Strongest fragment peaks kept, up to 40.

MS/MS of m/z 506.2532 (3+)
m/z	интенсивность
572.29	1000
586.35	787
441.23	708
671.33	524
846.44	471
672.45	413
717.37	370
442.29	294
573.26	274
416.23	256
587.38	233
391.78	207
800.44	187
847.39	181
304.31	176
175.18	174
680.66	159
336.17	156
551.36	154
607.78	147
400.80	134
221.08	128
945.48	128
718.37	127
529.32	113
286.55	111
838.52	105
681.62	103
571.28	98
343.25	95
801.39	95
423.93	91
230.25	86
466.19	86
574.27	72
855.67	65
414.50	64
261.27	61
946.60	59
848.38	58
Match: (tmt)-ADLGMEVMHER
Match probability: 99%
Modifications: a TMT 6/10/11-plex tag on the N-terminus
Molecular formula: C60[13C]4H106N17[15N]O20S2
Mass error: +0.1 ppm
Bonds covered: 9 of 10
Protein's organism: Pelagomonas calceolata
Stretches of unproven order: A1-D2
Assignments: 175.18 [y1 +R]; 304.31 [y2 +E]; 441.23 [y3 +H]; 221.08 [y3^2]; 572.29 [y4 +M]; 286.55 [y4^2]; 671.33 [y5 +V]; 336.17 [y5^2]; 800.44 [y6 +E]; 400.80 [y6^2]; 466.19 [y7^2 +M]; 551.36 [y9^2 +LG]; 416.23 [b2 +(tmt)-AD]; 529.32 [b3 +L]; 586.35 [b4 +G]; 717.37 [b5 +M]; 846.44 [b6 +E]; 423.93 [b6^2]; 945.48 [b7 +V]; 607.78 [b9^2 +MH]; 391.78 [y6-H2O^2]; 442.29 [y3 13C]; 573.26 [y4 13C]; 587.38 [b4 13C]; 718.37 [b5 13C]; 801.39 [y6 13C]; 847.39 [b6 13C]; 946.60 [b7 13C]

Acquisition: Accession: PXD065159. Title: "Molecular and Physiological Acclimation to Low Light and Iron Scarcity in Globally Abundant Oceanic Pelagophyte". In terms of species, the sample is from Pelagomonas calceolata. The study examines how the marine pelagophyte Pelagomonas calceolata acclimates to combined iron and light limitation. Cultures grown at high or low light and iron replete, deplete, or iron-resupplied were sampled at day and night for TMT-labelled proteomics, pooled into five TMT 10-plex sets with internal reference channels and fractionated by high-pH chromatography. Conditions of this sample: strain: CCMP1756; material: cells; medium: Aquil synthetic seawater; mixed conditions: iron replete, deplete and resupply at high and low light, day and night, plus pooled reference; fraction: 3. The proteins had been digested by trypsin. The fragmentation method was CID, and the measurements were made on LTQ Orbitrap Velos. The fragment scans are low resolution (about ±0.5 m/z).